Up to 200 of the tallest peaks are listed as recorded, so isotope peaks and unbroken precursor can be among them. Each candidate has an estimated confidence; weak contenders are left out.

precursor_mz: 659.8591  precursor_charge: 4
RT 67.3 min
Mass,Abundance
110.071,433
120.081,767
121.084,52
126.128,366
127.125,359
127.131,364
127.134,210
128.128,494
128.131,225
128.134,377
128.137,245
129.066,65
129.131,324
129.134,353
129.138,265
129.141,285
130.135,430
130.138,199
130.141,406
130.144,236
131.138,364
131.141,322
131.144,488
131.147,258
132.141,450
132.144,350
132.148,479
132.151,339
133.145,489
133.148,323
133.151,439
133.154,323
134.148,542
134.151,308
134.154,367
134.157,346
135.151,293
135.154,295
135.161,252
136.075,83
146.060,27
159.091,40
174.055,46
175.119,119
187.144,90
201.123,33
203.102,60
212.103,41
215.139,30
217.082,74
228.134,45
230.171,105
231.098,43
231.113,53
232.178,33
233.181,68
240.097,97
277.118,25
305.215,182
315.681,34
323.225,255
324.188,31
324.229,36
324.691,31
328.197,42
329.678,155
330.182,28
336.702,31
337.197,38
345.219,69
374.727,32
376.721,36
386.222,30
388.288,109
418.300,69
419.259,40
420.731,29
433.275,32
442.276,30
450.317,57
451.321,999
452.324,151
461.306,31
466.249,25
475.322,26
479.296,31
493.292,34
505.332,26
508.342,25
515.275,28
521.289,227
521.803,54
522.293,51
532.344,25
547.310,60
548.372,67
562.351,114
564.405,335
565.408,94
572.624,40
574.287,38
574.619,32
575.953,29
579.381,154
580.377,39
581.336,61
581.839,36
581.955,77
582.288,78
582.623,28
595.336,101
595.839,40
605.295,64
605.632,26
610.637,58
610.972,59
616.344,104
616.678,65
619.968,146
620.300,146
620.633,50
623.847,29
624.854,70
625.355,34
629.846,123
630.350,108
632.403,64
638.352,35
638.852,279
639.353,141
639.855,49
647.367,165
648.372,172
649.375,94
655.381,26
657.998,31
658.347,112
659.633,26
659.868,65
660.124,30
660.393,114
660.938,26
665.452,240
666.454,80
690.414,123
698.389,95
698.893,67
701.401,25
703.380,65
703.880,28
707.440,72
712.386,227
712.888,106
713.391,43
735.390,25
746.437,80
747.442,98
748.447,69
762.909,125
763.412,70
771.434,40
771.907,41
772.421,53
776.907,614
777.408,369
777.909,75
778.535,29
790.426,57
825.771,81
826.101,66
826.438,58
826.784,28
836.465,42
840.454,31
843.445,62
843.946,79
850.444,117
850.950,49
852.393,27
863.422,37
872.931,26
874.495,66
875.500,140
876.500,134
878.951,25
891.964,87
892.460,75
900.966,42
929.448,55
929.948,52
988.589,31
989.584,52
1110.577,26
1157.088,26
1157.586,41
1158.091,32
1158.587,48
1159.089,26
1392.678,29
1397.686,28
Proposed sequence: (+304.21)-QREPGLGFSFEFTEQQK(+304.21)
Probability correct: 90%
Mods: a TMTpro tag on the N-terminus and a TMTpro tag on K17 | Calculated monoisotopic mass: 2635.3891 Da | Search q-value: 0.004 | Species: Homo sapiens | Stretches of unproven order: R2-L6
Ion assignments:
ion	m/z
y1+	451.32
imm(F)	120.08
b11++	776.91
tag reporter	134.15
tag reporter	128.13
tag reporter	133.15
tag reporter	131.14
tag reporter	132.15
tag reporter	132.14
tag reporter	133.15
tag reporter	130.14
tag reporter	130.14
tag reporter	128.13
b11++ 13C	777.41
tag reporter	134.15
tag reporter	126.13
tag reporter	131.14
tag reporter	127.13
tag reporter	127.13
tag reporter	129.13
tag reporter	132.14
tag reporter	134.16
tag reporter	132.15
tag reporter	129.13
tag reporter	133.15
tag reporter	133.15
tag reporter	131.14
tag reporter	134.15
tag reporter	135.15
tag reporter	135.15
tag reporter	129.14
b9++	638.85
tag reporter	129.14
tag reporter	131.15
tag reporter	135.16
tag reporter	128.14
tag reporter	130.14
b10++	712.39
tag reporter	128.13
tag reporter	127.13
tag reporter	130.14
whole tag	305.22
y2+	579.38
y1+ 13C	452.32
b9++ 13C	639.35
a3+	690.41
b9-H2O++	629.85
b12++	850.44
y2-NH3+	562.35
b9-H2O++ 13C	630.35
b10++ 13C	712.89
b8++	595.34
b13-H2O++	891.96
b13-H2O++ 13C	892.46
b11++ 13C2	777.91
y3+	707.44
b10-H2O++	703.38
b7++	521.80
imm(F) 13C	121.08
b12++ 13C	850.95
b9++ 13C2	639.86
GLG internal	228.13
b10++ 13C2	713.39
b13++	900.97
b8++ 13C	595.84
b6++	493.29
b1+	433.28
b10-H2O++ 13C	703.88
b3-NH3+	701.40
y16+++	735.39

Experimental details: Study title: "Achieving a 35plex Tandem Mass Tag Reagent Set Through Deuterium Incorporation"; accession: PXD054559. This one is from Homo sapiens. Experimental condition: material: cells. Peptides were generated by digestion with trypsin. The fragmentation method was HCD.